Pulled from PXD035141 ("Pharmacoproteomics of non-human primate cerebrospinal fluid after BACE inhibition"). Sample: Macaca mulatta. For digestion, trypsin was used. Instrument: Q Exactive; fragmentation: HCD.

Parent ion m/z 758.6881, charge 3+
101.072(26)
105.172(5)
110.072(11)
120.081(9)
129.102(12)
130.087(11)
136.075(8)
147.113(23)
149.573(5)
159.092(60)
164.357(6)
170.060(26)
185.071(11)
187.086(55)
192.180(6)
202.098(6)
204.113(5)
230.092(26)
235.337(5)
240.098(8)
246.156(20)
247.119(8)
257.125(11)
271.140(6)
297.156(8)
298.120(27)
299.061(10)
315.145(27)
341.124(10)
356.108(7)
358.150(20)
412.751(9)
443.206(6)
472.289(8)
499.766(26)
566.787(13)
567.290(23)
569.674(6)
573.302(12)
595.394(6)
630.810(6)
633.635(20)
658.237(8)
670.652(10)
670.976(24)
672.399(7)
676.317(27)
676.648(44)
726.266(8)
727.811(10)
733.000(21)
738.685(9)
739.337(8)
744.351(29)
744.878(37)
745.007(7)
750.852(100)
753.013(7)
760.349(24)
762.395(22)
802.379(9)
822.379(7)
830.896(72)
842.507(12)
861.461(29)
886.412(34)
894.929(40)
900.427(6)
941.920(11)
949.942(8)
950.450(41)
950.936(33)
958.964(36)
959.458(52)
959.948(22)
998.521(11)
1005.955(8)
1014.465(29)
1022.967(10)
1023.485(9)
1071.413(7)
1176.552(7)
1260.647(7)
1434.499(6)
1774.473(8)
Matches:
#1 [Carbamyl]-WQQQGDLQDTKENREEAR (prob. 60%)
#2 something unlisted (prob. 40%)
Fragment assignments: b12^2+ 750.85, y14^2+ 830.90, imm. W 159.09, y16^2+ iso1 959.46, b15^2+ 950.45, y15^2+ 894.93, y12^2+ 744.88, y16^2+ 958.96, y7-NH3 886.41, y17-NH3^2+ 1014.47, imm. Q 101.07, b1 230.09, y2 246.16, b2 358.15, y9^2+ 566.79, b15-NH3^2+ 941.92, y17^2+ 1022.97, b2-NH3 341.12, y13^2+ 802.38, b16-H2O^2+ 1005.96, y16-H2O^2+ 949.94, y14-NH3^2+ 822.38, precursor-NH3^3+ 753.01, y7-H2O^2+ 443.21, a1 202.10